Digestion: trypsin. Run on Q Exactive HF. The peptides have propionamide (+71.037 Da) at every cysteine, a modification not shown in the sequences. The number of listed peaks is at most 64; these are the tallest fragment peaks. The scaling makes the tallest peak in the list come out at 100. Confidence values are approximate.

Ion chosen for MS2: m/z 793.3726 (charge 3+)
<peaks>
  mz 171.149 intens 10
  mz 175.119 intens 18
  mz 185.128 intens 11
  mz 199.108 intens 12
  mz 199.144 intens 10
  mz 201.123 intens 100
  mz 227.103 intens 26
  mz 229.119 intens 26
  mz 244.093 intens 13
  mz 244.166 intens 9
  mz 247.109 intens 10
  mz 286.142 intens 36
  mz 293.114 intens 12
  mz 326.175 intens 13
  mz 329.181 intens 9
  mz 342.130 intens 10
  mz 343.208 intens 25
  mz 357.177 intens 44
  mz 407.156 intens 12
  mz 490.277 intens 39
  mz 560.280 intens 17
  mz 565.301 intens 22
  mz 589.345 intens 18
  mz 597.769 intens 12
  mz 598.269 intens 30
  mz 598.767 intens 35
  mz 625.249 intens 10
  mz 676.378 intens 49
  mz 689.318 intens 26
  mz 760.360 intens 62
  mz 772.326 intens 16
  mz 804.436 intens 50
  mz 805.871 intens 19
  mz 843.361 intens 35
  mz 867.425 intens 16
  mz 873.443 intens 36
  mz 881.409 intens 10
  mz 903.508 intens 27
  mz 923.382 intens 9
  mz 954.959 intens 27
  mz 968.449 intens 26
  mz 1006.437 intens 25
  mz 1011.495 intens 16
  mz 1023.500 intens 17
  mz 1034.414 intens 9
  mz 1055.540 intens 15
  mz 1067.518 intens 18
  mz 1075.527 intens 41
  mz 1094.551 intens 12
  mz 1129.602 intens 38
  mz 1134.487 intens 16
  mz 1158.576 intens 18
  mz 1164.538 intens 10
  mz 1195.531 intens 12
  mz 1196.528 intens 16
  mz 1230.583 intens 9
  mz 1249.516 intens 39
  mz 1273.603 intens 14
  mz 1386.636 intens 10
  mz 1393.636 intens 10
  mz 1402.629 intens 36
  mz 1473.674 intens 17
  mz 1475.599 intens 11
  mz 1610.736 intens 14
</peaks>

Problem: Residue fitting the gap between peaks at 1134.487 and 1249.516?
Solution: The residue mass of aspartate (D) is 115.027, which matches the gap of 115.029.

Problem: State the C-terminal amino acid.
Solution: Arginine, symbol R.

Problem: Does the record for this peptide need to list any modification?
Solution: None to report.

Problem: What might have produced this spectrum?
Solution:
- GVSEHDFAYQDPEVQSVFPAR: 0.99

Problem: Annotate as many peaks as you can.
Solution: y_1 = 175.119, y_3 = 343.208, y_4 = 490.277, y_5 = 589.345, y_6 = 676.378, y_7 = 804.436, y_8 = 903.508, y_10 = 1129.602, y_10++ = 565.301, b_6 = 625.249, b_7 = 772.326, b_8 = 843.361, b_9 = 1006.437, b_10 = 1134.487, b_11 = 1249.516, b_13 = 1475.599, int. DPE = 342.130, int. YQD = 407.156
Another precursor seems to contribute: IAGDYVSEEVWYR, charge 2, m/z 793.88; its peaks: b_2 = 185.128, b_4 = 357.177, y_7 = 968.449, y_8 = 1067.518, y_9 = 1230.583, y_11 = 1402.629, y_12 = 1473.674